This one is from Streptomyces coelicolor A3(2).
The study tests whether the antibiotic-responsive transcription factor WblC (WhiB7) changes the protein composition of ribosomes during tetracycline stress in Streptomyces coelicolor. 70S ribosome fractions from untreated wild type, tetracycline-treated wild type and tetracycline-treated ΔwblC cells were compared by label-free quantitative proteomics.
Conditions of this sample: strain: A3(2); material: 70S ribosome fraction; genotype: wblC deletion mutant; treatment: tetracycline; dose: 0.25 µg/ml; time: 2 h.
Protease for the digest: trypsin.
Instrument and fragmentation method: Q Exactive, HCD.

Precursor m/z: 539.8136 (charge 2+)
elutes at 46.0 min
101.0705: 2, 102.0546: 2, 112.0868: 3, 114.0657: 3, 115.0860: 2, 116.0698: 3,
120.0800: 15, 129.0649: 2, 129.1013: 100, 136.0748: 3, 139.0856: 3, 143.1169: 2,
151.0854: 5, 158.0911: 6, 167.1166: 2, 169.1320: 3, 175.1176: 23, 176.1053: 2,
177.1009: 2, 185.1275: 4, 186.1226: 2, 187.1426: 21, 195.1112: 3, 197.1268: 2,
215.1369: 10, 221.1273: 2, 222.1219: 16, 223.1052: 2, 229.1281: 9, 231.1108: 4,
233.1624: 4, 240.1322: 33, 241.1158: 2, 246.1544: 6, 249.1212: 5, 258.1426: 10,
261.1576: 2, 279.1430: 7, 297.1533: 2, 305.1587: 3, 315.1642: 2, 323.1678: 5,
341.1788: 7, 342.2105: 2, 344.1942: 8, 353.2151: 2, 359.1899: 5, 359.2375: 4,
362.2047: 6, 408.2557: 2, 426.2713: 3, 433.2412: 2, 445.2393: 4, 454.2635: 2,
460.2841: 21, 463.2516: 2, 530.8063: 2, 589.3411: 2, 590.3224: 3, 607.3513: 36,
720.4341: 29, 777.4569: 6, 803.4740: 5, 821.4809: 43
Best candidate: EKTLFTIAR [almost certain, 99%]
Chemical formula: C49H83N13O14
Monoisotopic mass: 1077.6182 Da
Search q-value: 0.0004
Protein: Small ribosomal subunit protein uS4 (rpsD, Q9KXP5)
Residues: 147-155
Observed mass: 1077.613 Da
Order taken from the database: E1-K2
Assigned peaks:
175.1176,y1
246.1544,y2
359.2375,y3
460.2841,y4
607.3513,y5
720.4341,y6
821.4809,y7
258.1426,b2
359.1899,b3
158.0911,y1-NH3
229.1281,y2-NH3
342.2105,y3-NH3
589.3411,y5-H2O
590.3224,y5-NH3
803.4740,y7-H2O
240.1322,b2-H2O
241.1158,b2-NH3
341.1788,b3-H2O
454.2635,b4-H2O
102.0546,a1
530.8063,precursor-H2O(2+)
185.1275,int. IA
187.1426,int. TL-CO
197.1268,int. TL-H2O
215.1369,int. TL
221.1273,int. FT-CO
231.1108,int. FT-H2O
233.1624,int. LF-CO
249.1212,int. FT
261.1576,int. LF
344.1942,int. TLF-H2O
362.2047,int. TLF
433.2412,int. FTIA
463.2516,int. TLFT
112.0868,imm. R-NH3
120.0800,imm. F